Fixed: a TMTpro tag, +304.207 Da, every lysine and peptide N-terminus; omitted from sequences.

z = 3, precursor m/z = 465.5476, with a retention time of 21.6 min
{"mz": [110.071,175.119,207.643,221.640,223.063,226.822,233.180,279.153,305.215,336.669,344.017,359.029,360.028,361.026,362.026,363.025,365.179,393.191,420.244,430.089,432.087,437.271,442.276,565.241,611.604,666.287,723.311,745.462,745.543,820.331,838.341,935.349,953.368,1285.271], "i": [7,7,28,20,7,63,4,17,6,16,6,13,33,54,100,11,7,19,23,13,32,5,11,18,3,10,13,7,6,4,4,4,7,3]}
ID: HDDGTGDMSR
Probability: 99%
Formula: C48[13C]7H88N16[15N]2O22S
Monoisotopic mass: 1393.6217 Da
Error: -0.5 ppm
Explained intensity: 29%
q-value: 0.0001
Neutral mass: 1393.621 Da
Peak labels: 175.119 y1 | 393.191 y3 | 565.241 y5 | 666.287 y6 | 723.311 y7 | 838.341 y8 | 953.368 y9 | 442.276 b1 | 221.640 b1++ | 279.153 b2++ | 336.669 b3++ | 365.179 b4++ | 820.331 y8-H2O | 935.349 y9-H2O | 110.071 immonium H | 305.215 cleaved tag

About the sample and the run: Digestion: trypsin. Run on Orbitrap Fusion Lumos.